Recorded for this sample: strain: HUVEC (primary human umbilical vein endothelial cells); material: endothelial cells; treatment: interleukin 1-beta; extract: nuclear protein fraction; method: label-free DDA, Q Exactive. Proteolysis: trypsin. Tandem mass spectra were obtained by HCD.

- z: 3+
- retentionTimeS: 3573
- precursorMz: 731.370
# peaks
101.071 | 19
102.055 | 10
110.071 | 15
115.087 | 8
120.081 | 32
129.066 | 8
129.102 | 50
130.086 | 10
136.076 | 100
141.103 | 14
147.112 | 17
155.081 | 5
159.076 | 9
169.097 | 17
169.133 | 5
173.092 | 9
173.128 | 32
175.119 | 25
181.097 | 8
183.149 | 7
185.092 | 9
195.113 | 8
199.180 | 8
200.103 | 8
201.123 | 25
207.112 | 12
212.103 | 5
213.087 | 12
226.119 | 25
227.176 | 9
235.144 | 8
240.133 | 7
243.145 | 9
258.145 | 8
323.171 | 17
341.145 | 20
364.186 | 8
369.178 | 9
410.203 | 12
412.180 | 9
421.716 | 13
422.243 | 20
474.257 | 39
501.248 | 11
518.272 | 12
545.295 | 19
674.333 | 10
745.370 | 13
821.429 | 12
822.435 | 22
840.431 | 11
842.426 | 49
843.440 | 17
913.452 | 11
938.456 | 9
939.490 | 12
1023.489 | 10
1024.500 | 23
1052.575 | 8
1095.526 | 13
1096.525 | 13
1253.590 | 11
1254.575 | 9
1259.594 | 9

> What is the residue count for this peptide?
It contains 20 residues.

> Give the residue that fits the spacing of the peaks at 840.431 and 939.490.
The gap equals 99.059 and corresponds to valine (V), which has a residue mass of 99.068.

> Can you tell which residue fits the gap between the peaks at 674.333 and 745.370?
Taking the difference yields 71.037, in agreement with alanine (A), residue mass 71.037.

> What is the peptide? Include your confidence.
NKFQPPQVPDQAPAEAPTEK (almost certain)

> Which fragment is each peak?
147.11 is y1 | 474.26 is y4 | 545.30 is y5 | 674.33 is y6 | 745.37 is y7 | 842.43 is y8 | 421.72 is y8++ | 913.45 is y9 | 1253.59 is y12 | 243.15 is b2 | 518.27 is b4 | 840.43 is b7 | 939.49 is b8 | 1023.49 is b19++ | 129.10 is y1-H2O | 130.09 is y1-NH3 | 258.15 is y2-H2O | 364.19 is y7-H2O++ | 1024.50 is y10-NH3 | 226.12 is b2-NH3 | 501.25 is b4-NH3 | 822.44 is b7-H2O | 240.13 is int. APA | 323.17 is int. QPP | 341.15 is int. PDQ | 369.18 is int. APAE | 412.18 is int. PDQA | 101.07 is Q immonium | 102.06 is E immonium | 120.08 is F immonium

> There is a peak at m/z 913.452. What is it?
m/z 913.452 represents y9, namely the last 9 residues (APAEAPTEK), charge 1+.

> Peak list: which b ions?
b2, b4, b7, b8 and b19.

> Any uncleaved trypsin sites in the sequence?
Yes: after K2 (1 in all).